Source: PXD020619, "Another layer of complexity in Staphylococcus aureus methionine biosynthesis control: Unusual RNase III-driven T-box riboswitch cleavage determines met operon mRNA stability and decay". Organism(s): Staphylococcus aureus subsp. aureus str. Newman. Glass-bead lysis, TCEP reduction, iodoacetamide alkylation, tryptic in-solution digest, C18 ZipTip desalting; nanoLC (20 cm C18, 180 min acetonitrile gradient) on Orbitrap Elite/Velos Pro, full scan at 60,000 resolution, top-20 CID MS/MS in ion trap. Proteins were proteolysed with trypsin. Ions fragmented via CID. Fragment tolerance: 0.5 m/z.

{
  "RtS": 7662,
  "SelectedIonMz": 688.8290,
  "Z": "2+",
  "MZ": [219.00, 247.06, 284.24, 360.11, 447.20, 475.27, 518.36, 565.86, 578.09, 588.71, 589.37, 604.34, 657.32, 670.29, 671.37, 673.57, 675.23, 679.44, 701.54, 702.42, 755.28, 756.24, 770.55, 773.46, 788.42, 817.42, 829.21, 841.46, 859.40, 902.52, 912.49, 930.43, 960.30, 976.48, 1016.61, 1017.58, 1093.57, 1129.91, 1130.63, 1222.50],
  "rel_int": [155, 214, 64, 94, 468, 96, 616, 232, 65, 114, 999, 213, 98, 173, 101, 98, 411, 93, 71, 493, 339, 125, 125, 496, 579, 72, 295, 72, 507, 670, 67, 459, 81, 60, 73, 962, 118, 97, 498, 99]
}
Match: DMLDEAIAAYEK[Label:13C(6)15N(2)] (99%)
PTMs: a heavy SILAC label on K12; Error: +1.0 ppm; Matched intensity: 81%; Cleavages seen: 10 of 11; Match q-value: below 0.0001; Taxon: Staphylococcus aureus; Precursor neutral mass: 1375.643 Da
Peak assignments: [(284.24, "y2+"), (447.20, "y3+"), (518.36, "y4+"), (589.37, "y5+"), (702.42, "y6+"), (773.46, "y7+"), (902.52, "y8+"), (1017.58, "y9+"), (1130.63, "y10+"), (565.86, "y10++"), (247.06, "b2+"), (360.11, "b3+"), (475.27, "b4+"), (604.34, "b5+"), (675.23, "b6+"), (788.42, "b7+"), (859.40, "b8+"), (930.43, "b9+"), (1093.57, "b10+"), (1222.50, "b11+"), (657.32, "b6-H2O+"), (841.46, "b8-H2O+"), (912.49, "b9-H2O+"), (219.00, "a2+")]